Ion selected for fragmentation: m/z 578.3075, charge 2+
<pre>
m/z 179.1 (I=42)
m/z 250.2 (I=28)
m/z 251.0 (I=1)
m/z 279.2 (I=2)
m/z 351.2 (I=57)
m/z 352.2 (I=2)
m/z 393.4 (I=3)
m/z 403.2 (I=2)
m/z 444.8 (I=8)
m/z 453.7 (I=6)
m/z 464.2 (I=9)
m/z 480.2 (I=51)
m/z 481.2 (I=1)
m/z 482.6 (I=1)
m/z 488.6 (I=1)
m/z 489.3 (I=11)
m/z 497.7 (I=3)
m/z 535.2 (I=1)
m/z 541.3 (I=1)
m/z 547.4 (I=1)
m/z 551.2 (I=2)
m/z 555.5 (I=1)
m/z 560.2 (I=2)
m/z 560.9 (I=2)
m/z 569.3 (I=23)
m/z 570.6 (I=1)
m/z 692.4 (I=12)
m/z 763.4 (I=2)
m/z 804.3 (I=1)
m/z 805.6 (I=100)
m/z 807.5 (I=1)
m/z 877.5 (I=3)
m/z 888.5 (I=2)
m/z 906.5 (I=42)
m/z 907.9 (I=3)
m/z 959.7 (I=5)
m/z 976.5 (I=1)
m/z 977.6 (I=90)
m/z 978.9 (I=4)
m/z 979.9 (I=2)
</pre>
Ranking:
- (tmt)-YWLITAC(cam) (high)
Molecular formula: C52[13C]4H83N10[15N]O13S
Calculated mass: 1154.5997 Da
Share of listed intensity explained: 78%
Cleavages seen: 5 of 6
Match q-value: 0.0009
Termini: one end was not made by the enzyme
Peak identities:
179.1: y1
250.2: y2
351.2: y3
352.2: y3 iso1
393.4: b1
464.2: y4
569.3: precursor-H2O++
692.4: b3
805.6: b4
906.5: b5
959.7: b6-H2O
977.6: b6

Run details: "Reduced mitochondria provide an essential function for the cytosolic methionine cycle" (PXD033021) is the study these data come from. Sample organism: Paratrimastix pyriformis. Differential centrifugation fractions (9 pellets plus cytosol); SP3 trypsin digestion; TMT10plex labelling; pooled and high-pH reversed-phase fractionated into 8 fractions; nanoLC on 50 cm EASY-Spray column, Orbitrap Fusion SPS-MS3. The sample: material: cells; tmt channels: differential centrifugation subcellular fractions (LOPIT). For digestion, trypsin was used. Instrument: Orbitrap Fusion; fragmentation: CID. The fragment scans are low resolution (about ±0.5 m/z).